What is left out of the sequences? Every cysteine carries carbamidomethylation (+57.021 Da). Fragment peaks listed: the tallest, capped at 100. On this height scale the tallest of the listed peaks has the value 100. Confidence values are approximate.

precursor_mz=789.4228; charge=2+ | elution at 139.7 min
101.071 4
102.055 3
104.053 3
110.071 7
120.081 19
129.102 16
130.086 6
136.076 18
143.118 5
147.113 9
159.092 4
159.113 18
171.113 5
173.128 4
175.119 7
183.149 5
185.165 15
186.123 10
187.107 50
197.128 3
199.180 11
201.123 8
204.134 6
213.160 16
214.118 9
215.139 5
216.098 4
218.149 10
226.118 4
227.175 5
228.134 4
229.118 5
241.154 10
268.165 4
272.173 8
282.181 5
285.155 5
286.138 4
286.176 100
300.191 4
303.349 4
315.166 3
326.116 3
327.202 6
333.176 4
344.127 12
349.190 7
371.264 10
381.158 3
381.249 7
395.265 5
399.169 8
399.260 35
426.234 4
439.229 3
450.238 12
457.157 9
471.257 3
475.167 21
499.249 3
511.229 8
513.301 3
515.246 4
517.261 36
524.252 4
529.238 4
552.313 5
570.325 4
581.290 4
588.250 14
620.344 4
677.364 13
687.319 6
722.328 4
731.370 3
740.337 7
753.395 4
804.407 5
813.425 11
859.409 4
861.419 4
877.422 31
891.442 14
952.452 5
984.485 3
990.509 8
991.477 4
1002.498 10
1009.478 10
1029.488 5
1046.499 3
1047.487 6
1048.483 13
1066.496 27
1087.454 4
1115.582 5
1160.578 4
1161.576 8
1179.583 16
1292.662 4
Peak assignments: 147.113 -> y1 | 218.149 -> y2 | 349.190 -> y3 | 450.238 -> y4 | 620.344 -> y6 | 677.364 -> y7 | 952.452 -> y9 | 1009.478 -> y10 | 1066.496 -> y11 | 1179.583 -> y12 | 1292.662 -> y13 | 187.107 -> b2 | 286.176 -> b3 | 399.260 -> b4 | 129.102 -> y1-H2O | 130.086 -> y1-NH3 | 201.123 -> y2-NH3 | 877.422 -> y8-H2O | 1048.483 -> y11-H2O | 1161.576 -> y12-H2O | 581.290 -> y12-H2O++ | 268.165 -> b3-H2O | 381.249 -> b4-H2O | 159.113 -> a2 | 371.264 -> a4 | 143.118 -> int(IG-CO) | 171.113 -> int(IG) | 185.165 -> int(VI-CO) | 197.128 -> int(LT-H2O) | 199.180 -> int(II-CO) | 213.160 -> int(VI) | 215.139 -> int(LT) | 227.175 -> int(II) | 228.134 -> int(IGG) | 285.155 -> int(IGGG) | 104.053 -> immonium M | 159.092 -> immonium W
Candidate: SVVIIGGGW[Dioxidation]GGLTMAK
How sure: 90%
Calculated monoisotopic mass: 1576.8283 Da
Matched intensity: 54%
Backbone bonds with an ion: 12 of 15
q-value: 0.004

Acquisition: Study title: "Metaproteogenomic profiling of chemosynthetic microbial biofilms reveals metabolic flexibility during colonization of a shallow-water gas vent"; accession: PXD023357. Experimental condition: organism: microbial mat metagenome (Epsilon- and Gammaproteobacteria); material: filamentous microbial biofilm; setting: shallow-water marine gas vent, about 3 m depth; extract: total protein, Laemmli buffer and urea, in-gel trypsin digest; method: label-free nanoLC-MS/MS, C18, Q Exactive HF, data-dependent acquisition. Digestion of the proteins employed trypsin.